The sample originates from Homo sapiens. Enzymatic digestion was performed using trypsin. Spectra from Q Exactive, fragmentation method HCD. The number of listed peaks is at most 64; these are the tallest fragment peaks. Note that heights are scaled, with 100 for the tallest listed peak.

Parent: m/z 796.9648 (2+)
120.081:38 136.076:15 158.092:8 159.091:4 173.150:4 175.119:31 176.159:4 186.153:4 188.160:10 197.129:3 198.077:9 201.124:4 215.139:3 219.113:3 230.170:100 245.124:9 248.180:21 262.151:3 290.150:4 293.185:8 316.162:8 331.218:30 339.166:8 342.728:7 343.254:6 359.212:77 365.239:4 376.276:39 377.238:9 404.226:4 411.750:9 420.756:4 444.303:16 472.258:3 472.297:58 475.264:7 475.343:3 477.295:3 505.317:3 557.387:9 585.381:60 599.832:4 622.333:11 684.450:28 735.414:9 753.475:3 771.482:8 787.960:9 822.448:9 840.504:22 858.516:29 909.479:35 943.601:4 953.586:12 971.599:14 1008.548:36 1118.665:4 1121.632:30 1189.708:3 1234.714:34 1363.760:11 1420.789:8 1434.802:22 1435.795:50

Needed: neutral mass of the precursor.
1591.915 Da, from (m/z − 1.00728) × 2.

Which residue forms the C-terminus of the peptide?
R, that is, arginine.

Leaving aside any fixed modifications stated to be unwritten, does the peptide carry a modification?
Yes, it has a TMT 6/10/11-plex tag on the N-terminus.

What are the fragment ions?
- 175.119: y1 +R
- 262.151: y2 +S
- 404.226: y4 +AA
- 475.264: y5 +A
- 622.333: y6 +F
- 735.414: y7 +I
- 822.448: y8 +S
- 909.479: y9 +S
- 1008.548: y10 +V
- 1121.632: y11 +L
- 1234.714: y12 +L
- 359.212: b1 +(+229.16)-E
- 472.297: b2 +L
- 585.381: b3 +L
- 684.450: b4 +V
- 771.482: b5 +S
- 858.516: b6 +S
- 971.599: b7 +I
- 1118.665: b8 +F
- 1189.708: b9 +A
- 158.092: y1-NH3
- 245.124: y2-NH3
- 316.162: y3-NH3
- 753.475: b5-H2O
- 840.504: b6-H2O
- 953.586: b7-H2O
- 331.218: a1
- 444.303: a2
- 557.387: a3
- 943.601: a7
- 787.960: precursor-H2O²⁺
- 201.124: int SI
- 219.113: int FA
- 290.150: int FAA
- 120.081: imm. F
- 230.170: intact tag

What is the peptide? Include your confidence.
(+229.16)-ELLVSSIFAAASR
How sure: very strong, 99%